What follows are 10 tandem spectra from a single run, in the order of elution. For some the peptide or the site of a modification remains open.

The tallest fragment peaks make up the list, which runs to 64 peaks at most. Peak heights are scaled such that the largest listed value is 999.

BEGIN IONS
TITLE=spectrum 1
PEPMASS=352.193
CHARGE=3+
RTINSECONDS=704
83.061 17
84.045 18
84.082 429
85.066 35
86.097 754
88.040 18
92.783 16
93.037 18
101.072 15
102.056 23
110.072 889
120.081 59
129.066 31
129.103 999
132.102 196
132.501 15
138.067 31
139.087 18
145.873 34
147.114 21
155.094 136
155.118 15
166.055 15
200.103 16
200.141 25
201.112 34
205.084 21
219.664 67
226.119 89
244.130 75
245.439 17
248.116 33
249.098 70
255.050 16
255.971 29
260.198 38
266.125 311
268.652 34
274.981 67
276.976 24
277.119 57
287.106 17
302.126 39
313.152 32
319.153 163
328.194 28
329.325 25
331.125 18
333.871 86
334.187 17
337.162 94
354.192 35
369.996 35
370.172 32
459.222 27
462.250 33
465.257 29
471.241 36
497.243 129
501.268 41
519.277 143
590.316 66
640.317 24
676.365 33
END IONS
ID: HQAKAGSDKL - 98%
Formula: C44H75N15O15 | Share of listed intensity explained: 59% | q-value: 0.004 | Order not shown by the fragments: H1-Q2, S7-D8
Peak labels: 110.072: imm(H) | 86.097: imm(L/I) | 84.082: imm(K-NH3) | 266.125: b2 | 132.102: y1 | 319.153: b3-H2O | 519.277: y5 | 337.162: b3 | 244.130: internal-DK | 249.098: b2-NH3 | 590.316: y6 | 501.268: y5-H2O | 260.198: y2 | 268.652: b5++ | 462.250: y4 | 248.116: b2-H2O | 129.066: internal-AG | 465.257: b4 | 200.141: internal-AK | 331.125: internal-AGSD | 84.045: imm(Q-NH3) | 88.040: imm(D) | 200.103: internal-QA | 101.072: imm(Q)

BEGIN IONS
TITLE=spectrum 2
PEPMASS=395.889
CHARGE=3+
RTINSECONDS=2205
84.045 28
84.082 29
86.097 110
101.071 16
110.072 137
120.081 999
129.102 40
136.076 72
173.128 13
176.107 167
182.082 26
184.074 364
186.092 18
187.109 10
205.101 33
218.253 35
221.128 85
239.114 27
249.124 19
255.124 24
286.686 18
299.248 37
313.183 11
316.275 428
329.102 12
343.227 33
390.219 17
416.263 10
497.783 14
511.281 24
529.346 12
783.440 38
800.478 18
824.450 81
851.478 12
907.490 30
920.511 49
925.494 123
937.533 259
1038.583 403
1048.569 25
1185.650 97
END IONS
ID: FTHDRIRQL - 99%
Formula: C52H84N18O14 | Share of listed intensity explained: 58% | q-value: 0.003 | Order not shown by the fragments: R7-L9
Peak labels: 120.081: imm(F) | 1038.583: y8 | 937.533: y7 | 110.072: imm(H) | 86.097: imm(L/I) | 1185.650: p | 221.128: a2 | 920.511: y7-NH3 | 343.227: y5++ | 84.045: imm(Q-NH3) | 239.114: internal-TH | 511.281: y8-NH3++ | 249.124: b2 | 800.478: y6 | 101.071: imm(Q) | 529.346: y4 | 313.183: y7+++ | 416.263: y3

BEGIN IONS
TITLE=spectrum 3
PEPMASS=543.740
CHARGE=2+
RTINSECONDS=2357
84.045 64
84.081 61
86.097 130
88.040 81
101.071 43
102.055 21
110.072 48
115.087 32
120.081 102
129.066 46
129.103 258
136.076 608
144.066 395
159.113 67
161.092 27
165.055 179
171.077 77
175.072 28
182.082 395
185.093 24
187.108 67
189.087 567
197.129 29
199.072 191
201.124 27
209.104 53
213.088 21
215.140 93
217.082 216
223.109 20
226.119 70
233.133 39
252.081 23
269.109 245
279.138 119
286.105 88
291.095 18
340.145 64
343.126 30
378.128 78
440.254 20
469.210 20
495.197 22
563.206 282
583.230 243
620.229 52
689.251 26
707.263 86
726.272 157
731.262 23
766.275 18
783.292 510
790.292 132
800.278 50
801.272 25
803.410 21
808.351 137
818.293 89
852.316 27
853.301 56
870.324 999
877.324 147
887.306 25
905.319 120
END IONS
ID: MHAQDPQM[Oxidation]L - 50%
Peak labels: 269.109: b2 | 583.230: b5 | 808.351: b7 | 86.097: imm(L/I) | 279.138: y2 | 215.140: y2-CH4SO | 88.040: imm(D) | 340.145: b3 | 84.045: imm(Q-NH3) | 110.072: imm(H) | 101.071: imm(Q) | 440.254: y4-CH4SO | 469.210: y8-H2O++

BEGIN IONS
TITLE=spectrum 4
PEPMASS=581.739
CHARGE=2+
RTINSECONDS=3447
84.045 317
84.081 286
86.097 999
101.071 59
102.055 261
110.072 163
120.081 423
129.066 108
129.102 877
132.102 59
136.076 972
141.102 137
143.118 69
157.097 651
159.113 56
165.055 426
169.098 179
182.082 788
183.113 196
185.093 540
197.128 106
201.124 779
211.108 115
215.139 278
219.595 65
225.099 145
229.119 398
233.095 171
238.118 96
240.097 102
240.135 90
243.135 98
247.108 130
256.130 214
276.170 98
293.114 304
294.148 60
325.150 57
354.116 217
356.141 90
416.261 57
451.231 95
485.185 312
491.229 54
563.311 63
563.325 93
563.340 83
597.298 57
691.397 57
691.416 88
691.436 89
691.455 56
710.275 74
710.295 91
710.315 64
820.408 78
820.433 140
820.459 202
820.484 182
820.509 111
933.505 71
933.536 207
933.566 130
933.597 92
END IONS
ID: no peptide assigned

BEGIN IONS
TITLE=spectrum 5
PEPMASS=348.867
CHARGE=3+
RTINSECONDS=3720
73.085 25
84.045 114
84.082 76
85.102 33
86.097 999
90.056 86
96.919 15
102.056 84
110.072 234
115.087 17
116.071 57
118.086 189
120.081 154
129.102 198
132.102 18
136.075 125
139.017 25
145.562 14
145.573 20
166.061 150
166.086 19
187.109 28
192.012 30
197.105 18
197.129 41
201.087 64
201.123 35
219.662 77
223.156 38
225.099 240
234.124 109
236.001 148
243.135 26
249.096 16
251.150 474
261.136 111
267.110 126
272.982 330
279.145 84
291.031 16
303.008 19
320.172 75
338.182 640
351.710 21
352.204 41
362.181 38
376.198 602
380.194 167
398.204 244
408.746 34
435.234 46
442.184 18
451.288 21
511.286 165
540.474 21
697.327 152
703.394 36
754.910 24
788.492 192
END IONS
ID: SHLPVIHEL - 95%
Formula: C48H77N13O13 | Share of listed intensity explained: 43% | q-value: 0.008 | Order not shown by the fragments: S1-H2, H7-E8
Peak labels: 86.097: imm(L/I) | 338.182: b3 | 398.204: y3 | 225.099: b2 | 110.072: imm(H) | 380.194: y3-H2O | 511.286: y4 | 84.045: imm(E-H2O) | 102.056: imm(E) | 320.172: b3-H2O | 435.234: b4 | 243.135: y2-H2O | 197.105: a2 | 132.102: y1

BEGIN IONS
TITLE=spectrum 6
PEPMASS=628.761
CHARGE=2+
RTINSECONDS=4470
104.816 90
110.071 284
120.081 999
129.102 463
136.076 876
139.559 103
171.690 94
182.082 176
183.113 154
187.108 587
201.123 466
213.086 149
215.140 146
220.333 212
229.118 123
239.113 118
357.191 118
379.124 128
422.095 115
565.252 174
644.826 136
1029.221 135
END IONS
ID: no reliable match

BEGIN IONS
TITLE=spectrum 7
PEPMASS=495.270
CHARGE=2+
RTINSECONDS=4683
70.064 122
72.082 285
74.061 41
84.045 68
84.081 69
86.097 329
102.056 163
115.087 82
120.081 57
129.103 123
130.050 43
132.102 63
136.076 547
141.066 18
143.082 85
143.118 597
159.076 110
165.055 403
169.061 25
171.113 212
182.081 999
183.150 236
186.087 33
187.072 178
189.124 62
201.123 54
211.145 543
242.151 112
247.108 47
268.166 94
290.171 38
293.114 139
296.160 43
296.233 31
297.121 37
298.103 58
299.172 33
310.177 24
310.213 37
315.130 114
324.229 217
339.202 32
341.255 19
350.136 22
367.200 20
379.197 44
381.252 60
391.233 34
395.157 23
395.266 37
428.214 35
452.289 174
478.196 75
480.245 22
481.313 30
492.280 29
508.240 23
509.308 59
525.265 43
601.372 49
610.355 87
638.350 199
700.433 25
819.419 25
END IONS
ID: AVPLIQGEY - 45% / PLLQGIADY - 10%
Peak labels (best match): 182.081: y1 | 143.118: a2 | 136.076: imm(Y) | 211.145: internal-PL | 86.097: imm(L/I) | 72.082: imm(V) | 183.150: internal-PL-CO | 324.229: internal-PLI | 171.113: b2 | 638.350: internal-PLIQGE | 187.072: internal-GE | 452.289: internal-PLIQ | 102.056: imm(E) | 293.114: y2-H2O | 70.064: imm(P) | 315.130: internal-QGE | 242.151: internal-IQ | 159.076: internal-GE-CO | 268.166: b3 | 478.196: y4-H2O | 84.045: imm(E-H2O) | 381.252: b4 | 509.308: internal-PLIQG | 297.121: internal-QGE-H2O | 310.213: internal-VPL | 428.214: internal-IQGE | 186.087: internal-QG | 299.172: internal-IQG | 819.419: y7 | 169.061: internal-GE-H2O | 350.136: y3-H2O

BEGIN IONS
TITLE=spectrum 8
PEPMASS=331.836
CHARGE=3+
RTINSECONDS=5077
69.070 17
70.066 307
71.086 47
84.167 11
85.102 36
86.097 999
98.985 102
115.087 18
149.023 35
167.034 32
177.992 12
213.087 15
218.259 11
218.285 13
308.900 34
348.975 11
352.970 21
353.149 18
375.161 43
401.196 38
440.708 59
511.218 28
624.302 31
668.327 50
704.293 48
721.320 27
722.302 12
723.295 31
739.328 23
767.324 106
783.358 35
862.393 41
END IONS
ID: unidentified

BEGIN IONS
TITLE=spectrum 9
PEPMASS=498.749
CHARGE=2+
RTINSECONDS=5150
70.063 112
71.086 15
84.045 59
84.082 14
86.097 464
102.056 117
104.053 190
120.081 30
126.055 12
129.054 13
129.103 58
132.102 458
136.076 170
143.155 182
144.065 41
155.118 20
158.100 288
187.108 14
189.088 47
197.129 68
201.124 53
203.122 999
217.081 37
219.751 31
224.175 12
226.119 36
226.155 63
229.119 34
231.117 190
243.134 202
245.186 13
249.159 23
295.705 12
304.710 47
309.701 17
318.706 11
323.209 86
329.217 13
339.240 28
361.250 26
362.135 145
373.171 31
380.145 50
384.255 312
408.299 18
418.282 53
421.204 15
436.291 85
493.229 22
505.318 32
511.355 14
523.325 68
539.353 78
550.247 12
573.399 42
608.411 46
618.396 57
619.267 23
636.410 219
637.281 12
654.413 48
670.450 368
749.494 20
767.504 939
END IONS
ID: DTYIGSVEL - 90%
Formula: C44H69N9O17 | Share of listed intensity explained: 27% | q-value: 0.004 | Order not shown by the fragments: D1-T2, V7-E8
Peak labels: 86.097: imm(L/I) | 132.102: y1 | 243.134: y2-H2O | 136.076: imm(Y) | 362.135: b3-H2O | 102.056: imm(E) | 84.045: imm(E-H2O) | 380.145: b3 | 189.088: a2 | 217.081: b2 | 373.171: internal-GSVE | 619.267: b6-H2O | 493.229: b4 | 421.204: internal-YIGS | 550.247: b5 | 637.281: b6

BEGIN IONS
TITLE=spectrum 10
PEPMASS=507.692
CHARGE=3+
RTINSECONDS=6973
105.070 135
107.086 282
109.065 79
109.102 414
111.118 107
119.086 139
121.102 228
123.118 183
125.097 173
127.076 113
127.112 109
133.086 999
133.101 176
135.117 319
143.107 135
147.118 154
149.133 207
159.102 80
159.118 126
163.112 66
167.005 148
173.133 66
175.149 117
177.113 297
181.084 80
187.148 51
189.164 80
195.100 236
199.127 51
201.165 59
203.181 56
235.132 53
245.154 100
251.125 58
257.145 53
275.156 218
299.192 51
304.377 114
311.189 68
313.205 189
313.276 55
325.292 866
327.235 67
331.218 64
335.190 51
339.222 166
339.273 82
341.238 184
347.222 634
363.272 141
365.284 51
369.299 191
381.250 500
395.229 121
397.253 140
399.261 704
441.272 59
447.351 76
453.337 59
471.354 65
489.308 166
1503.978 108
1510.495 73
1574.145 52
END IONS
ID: no confident match

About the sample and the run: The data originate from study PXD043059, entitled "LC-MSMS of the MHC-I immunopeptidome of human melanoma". The analysed material came from Homo sapiens. Experimental condition: extract: MHC class I immunoprecipitated peptides. The experiment did not involve protease digestion of the sample. The instrument used was orbitrap.